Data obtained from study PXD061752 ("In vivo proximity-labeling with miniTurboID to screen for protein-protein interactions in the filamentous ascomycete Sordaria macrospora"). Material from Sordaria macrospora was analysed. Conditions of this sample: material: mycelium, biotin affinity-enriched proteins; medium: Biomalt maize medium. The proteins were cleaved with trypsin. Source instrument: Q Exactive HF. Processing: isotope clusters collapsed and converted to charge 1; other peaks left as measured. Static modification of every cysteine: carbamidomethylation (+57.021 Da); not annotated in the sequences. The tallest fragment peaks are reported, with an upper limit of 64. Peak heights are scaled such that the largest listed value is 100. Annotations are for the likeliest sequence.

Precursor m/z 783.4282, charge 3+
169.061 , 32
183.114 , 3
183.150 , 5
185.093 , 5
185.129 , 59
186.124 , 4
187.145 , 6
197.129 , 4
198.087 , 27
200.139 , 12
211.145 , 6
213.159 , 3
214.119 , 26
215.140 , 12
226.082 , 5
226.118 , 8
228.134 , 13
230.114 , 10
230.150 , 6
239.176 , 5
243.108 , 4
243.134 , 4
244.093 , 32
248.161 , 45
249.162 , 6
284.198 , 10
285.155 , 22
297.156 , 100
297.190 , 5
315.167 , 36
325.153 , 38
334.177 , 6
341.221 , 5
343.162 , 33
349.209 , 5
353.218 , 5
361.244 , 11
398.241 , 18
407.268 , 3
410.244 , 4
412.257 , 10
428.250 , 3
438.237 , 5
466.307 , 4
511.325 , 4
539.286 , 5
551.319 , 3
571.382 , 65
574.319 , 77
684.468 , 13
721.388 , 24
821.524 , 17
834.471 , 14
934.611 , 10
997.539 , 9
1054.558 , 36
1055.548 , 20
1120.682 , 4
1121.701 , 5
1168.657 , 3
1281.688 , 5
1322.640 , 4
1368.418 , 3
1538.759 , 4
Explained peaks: 169.061 -> b2-18 | 214.119 -> int(GGV) | 226.082 -> b3-18 | 230.150 -> y2-18 | 244.093 -> b3 | 248.161 -> y2 | 315.167 -> a4 | 325.153 -> b4-18 | 343.162 -> b4 | 361.244 -> y3 | 438.237 -> b5-18 | 539.286 -> b6-18 | 571.382 -> y5 | 684.468 -> y6 | 821.524 -> y7 | 934.611 -> y8 | 1120.682 -> y9
Matches:
- EGGVITTQAENQWLHLPLITK (confidence 90%)
Mods: none
Calculated mass: 2347.2536 Da
Mass error: +3.9 ppm
Share of listed intensity explained: 39%
Backbone bonds with an ion: 9 of 20
Protein match: PABS domain-containing protein (SMACR_06606, A0A8S8ZQ55)
Position in protein: 192-212
Organism: Sordaria macrospora
Residues the ladder does not order: E1-G3, I5-Q12, P17-L18, T20-K21